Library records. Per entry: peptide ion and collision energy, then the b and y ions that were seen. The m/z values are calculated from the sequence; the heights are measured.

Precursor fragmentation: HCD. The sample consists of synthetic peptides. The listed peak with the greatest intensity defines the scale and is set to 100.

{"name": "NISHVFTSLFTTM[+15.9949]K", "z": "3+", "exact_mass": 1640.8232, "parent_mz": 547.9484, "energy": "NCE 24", "msms": [[147.113,2,"y1"],[228.134,10,"b2"],[248.625,1,"y4 2+"],[276.150,1,"b5 2+"],[294.148,4,"y2"],[315.166,1,"b3"],[322.160,27,"y5 2+"],[349.685,3,"b6 2+"],[378.702,9,"y6 2+"],[395.196,13,"y3"],[400.208,4,"b7 2+"],[422.218,3,"y7 2+"],[443.725,5,"b8 2+"],[452.225,3,"b4"],[472.742,2,"y8 2+"],[496.244,51,"y4"],[500.267,4,"b9 2+"],[546.276,1,"y9 2+"],[551.294,9,"b5"],[573.801,2,"b10 2+"],[624.325,2,"b11 2+"],[643.312,100,"y5"],[664.339,1,"y11 2+"],[698.362,11,"b6"],[707.855,37,"y12 2+"],[756.396,16,"y6"],[764.397,3,"y13 2+"],[799.410,9,"b7"],[843.428,12,"y7"],[886.442,24,"b8"],[944.476,5,"y8"],[999.526,12,"b9"],[1091.544,3,"y9"],[1146.594,1,"b10"],[1190.613,2,"y10"]]}

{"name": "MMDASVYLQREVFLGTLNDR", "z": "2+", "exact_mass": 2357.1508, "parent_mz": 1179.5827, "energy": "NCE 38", "msms": [[175.119,93,"y1"],[263.088,13,"b2"],[290.146,7,"y2"],[378.115,36,"b3"],[404.189,7,"y3"],[449.152,9,"b4"],[517.273,6,"y4"],[536.184,9,"b5"],[618.321,9,"y5"],[635.253,5,"b6"],[660.357,2,"y11 2+"],[662.805,2,"b11 2+"],[675.342,20,"y6"],[724.386,2,"y12 2+"],[788.426,12,"y7"],[798.316,4,"b7"],[862.460,3,"y14 2+"],[935.495,21,"y8"],[955.510,3,"y16 2+"],[991.029,100,"y17 2+"],[1034.563,20,"y9"],[1048.542,7,"y18 2+"],[1114.062,5,"y19 2+"],[1163.605,13,"y10"],[1195.560,3,"b10"],[1324.602,6,"b11"]]}

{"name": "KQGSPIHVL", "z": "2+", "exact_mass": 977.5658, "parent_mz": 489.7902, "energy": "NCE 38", "msms": [[132.102,5,"y1"],[231.170,10,"y2"],[257.161,4,"b2"],[289.687,1,"y5 2+"],[314.182,2,"b3"],[368.229,28,"y3"],[374.709,23,"b7 2+"],[401.214,6,"b4"],[498.267,6,"b5"],[578.366,8,"y5"],[611.351,100,"b6"],[665.398,2,"y6"],[722.420,6,"y7"],[748.410,15,"b7"],[850.478,2,"y8"]]}

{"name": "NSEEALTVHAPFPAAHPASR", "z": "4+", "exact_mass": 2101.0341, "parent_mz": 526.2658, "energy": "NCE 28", "msms": [[175.119,5,"y1"],[202.082,21,"b2"],[284.154,8,"y5 2+"],[319.672,4,"y6 2+"],[331.125,3,"b3"],[403.717,44,"y8 2+"],[420.220,15,"y12 3+"],[430.241,36,"y4"],[453.242,8,"y13 3+"],[477.251,5,"y9 2+"],[486.925,18,"y14 3+"],[524.620,20,"y15 3+"],[525.778,100,"y10 2+"],[548.299,46,"y16 3+"],[561.296,19,"y11 2+"],[567.300,8,"y5"],[591.313,43,"y17 3+"],[629.826,26,"y12 2+"],[634.327,46,"y18 3+"],[638.337,7,"y6"],[663.338,20,"y19 3+"],[679.360,10,"y13 2+"],[697.341,5,"b13 2+"],[709.374,7,"y7"],[729.884,9,"y14 2+"],[806.427,19,"y8"],[1050.548,7,"y10"]]}

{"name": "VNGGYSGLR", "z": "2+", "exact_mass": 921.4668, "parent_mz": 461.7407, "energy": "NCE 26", "msms": [[136.074,5,"immonium Y"],[175.119,4,"y1"],[214.119,24,"b2"],[271.140,4,"b3"],[288.203,1,"y2"],[298.164,1,"y5 2+"],[328.162,1,"b4"],[345.224,11,"y3"],[355.185,1,"y7 2+"],[412.206,4,"y8 2+"],[432.257,41,"y4"],[595.320,23,"y5"],[652.341,15,"y6"],[709.363,100,"y7"],[823.406,42,"y8"]]}

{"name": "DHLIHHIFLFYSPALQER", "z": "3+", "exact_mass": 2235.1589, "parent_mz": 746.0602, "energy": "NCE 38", "msms": [[175.119,100,"y1"],[240.134,10,"b4 2+"],[253.093,97,"b2"],[357.201,35,"y6 2+"],[366.177,63,"b3"],[377.193,70,"b6 2+"],[432.220,13,"y3"],[433.735,51,"b7 2+"],[479.261,30,"b4"],[507.269,33,"b8 2+"],[545.304,30,"y4"],[563.811,10,"b9 2+"],[616.320,82,"b5"],[713.394,98,"y6"],[753.379,36,"b6"],[800.426,67,"y7"],[866.463,10,"b7"],[963.489,68,"y8"],[1013.532,14,"b8"],[1110.558,42,"y9"],[1223.642,15,"y10"],[1370.710,10,"y11"]]}

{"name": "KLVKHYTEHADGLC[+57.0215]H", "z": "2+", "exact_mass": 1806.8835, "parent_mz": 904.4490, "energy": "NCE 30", "msms": [[156.077,71,"y1"],[242.186,8,"b2"],[316.107,76,"y2"],[341.255,38,"b3"],[429.191,5,"y3"],[469.350,59,"b4"],[486.213,85,"y4"],[601.240,32,"y5"],[606.409,19,"b5"],[661.846,8,"b11 2+"],[670.278,19,"y11 2+"],[672.277,27,"y6"],[690.357,12,"b12 2+"],[734.325,34,"y12 2+"],[746.899,31,"b13 2+"],[769.472,27,"b6"],[783.860,42,"y13 2+"],[809.336,34,"y7"],[826.914,100,"b14 2+"],[840.402,34,"y14 2+"],[870.520,10,"b7"],[938.378,13,"y8"],[999.562,25,"b8"],[1039.426,29,"y9"],[1136.621,20,"b9"],[1202.490,39,"y10"],[1207.658,17,"b10"],[1322.685,35,"b11"],[1339.548,49,"y11"],[1467.643,8,"y12"],[1492.791,13,"b13"]]}